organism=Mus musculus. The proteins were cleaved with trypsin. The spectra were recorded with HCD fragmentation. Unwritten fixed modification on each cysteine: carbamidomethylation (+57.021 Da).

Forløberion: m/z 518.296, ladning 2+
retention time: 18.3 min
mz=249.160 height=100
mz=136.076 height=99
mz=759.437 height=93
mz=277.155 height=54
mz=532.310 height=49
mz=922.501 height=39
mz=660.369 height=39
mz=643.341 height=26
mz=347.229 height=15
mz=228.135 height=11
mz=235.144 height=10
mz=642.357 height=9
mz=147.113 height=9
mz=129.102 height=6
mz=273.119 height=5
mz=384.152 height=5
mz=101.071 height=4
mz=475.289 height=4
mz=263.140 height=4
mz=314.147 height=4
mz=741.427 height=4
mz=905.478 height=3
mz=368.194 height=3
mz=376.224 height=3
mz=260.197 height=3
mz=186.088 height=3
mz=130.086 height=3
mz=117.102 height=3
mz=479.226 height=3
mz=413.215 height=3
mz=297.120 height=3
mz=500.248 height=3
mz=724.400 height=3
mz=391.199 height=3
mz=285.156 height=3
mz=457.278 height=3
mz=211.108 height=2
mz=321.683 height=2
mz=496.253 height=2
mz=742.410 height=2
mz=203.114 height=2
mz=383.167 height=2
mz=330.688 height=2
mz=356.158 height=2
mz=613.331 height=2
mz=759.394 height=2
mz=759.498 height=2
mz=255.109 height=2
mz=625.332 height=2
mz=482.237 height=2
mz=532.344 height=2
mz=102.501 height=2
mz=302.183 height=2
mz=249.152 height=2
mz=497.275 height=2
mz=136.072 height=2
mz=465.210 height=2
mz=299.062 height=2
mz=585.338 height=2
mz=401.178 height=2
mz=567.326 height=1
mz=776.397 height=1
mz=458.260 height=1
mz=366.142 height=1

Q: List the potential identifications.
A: IYVQGQSLK
Confidence: 0.99

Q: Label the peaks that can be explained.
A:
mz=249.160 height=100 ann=a2
mz=136.076 height=99 ann=Imm-Y
mz=759.437 height=93 ann=y7
mz=277.155 height=54 ann=b2
mz=532.310 height=49 ann=y5
mz=922.501 height=39 ann=y8
mz=660.369 height=39 ann=y6
mz=643.341 height=26 ann=y6-NH3
mz=347.229 height=15 ann=y3
mz=228.135 height=11 ann=VQ internal
mz=235.144 height=10 ann=YV-CO internal
mz=642.357 height=9 ann=y6-H2O
mz=147.113 height=9 ann=y1
mz=129.102 height=6 ann=y1-H2O
mz=273.119 height=5 ann=GQS internal
mz=384.152 height=5 ann=unknown
mz=101.071 height=4 ann=Imm-Q
mz=475.289 height=4 ann=y4
mz=263.140 height=4 ann=YV internal
mz=314.147 height=4 ann=QGQ internal
mz=741.427 height=4 ann=y7-H2O
mz=905.478 height=3 ann=y8-NH3
mz=368.194 height=3 ann=unknown
mz=376.224 height=3 ann=b3
mz=260.197 height=3 ann=y2
mz=186.088 height=3 ann=QG internal
mz=130.086 height=3 ann=y1-NH3
mz=117.102 height=3 ann=unknown
mz=479.226 height=3 ann=unknown
mz=413.215 height=3 ann=VQGQ internal
mz=297.120 height=3 ann=unknown
mz=500.248 height=3 ann=unknown
mz=724.400 height=3 ann=unknown
mz=391.199 height=3 ann=YVQ internal
mz=285.156 height=3 ann=VQG internal
mz=457.278 height=3 ann=y4-H2O
mz=211.108 height=2 ann=unknown
mz=321.683 height=2 ann=y6-H2O^2
mz=496.253 height=2 ann=unknown
mz=742.410 height=2 ann=y7-NH3
mz=203.114 height=2 ann=unknown
mz=383.167 height=2 ann=unknown
mz=330.688 height=2 ann=y6^2
mz=356.158 height=2 ann=unknown
mz=613.331 height=2 ann=unknown
mz=759.394 height=2 ann=unknown
mz=759.498 height=2 ann=unknown
mz=255.109 height=2 ann=GQS-H2O internal
mz=625.332 height=2 ann=unknown
mz=482.237 height=2 ann=unknown
mz=532.344 height=2 ann=unknown
mz=102.501 height=2 ann=unknown
mz=302.183 height=2 ann=unknown
mz=249.152 height=2 ann=unknown
mz=497.275 height=2 ann=unknown
mz=136.072 height=2 ann=unknown
mz=465.210 height=2 ann=unknown
mz=299.062 height=2 ann=unknown
mz=585.338 height=2 ann=unknown
mz=401.178 height=2 ann=QGQS internal
mz=567.326 height=1 ann=unknown
mz=776.397 height=1 ann=b7
mz=458.260 height=1 ann=y4-NH3
mz=366.142 height=1 ann=unknown